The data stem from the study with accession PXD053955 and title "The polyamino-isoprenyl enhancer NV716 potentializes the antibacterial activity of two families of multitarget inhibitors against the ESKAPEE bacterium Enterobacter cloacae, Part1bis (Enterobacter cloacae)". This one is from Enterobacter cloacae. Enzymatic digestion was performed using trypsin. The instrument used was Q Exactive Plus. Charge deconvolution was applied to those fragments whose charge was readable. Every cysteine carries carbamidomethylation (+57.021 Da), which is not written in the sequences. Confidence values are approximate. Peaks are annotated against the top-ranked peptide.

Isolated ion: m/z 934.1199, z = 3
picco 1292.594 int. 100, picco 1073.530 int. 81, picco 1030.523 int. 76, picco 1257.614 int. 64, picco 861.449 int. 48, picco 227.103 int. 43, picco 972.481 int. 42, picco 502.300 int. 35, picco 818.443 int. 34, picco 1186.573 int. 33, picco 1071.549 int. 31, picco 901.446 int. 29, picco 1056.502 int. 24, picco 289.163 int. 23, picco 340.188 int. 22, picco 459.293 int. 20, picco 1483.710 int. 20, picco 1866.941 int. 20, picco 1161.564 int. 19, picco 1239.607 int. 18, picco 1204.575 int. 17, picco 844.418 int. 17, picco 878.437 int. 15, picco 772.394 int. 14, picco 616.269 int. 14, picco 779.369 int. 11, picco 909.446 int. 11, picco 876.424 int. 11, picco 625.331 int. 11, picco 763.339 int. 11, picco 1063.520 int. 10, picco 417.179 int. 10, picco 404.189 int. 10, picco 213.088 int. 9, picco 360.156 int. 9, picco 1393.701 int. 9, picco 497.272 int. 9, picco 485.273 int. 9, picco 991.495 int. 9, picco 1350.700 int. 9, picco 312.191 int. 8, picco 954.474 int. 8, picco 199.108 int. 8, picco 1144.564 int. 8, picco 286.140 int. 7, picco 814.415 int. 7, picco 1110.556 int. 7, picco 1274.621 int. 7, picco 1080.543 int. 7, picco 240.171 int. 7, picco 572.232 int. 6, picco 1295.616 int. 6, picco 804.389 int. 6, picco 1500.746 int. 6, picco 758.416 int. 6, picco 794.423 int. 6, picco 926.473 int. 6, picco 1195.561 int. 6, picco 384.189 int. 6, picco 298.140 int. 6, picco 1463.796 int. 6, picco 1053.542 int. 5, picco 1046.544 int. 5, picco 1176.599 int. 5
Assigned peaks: -
Peptide: unassigned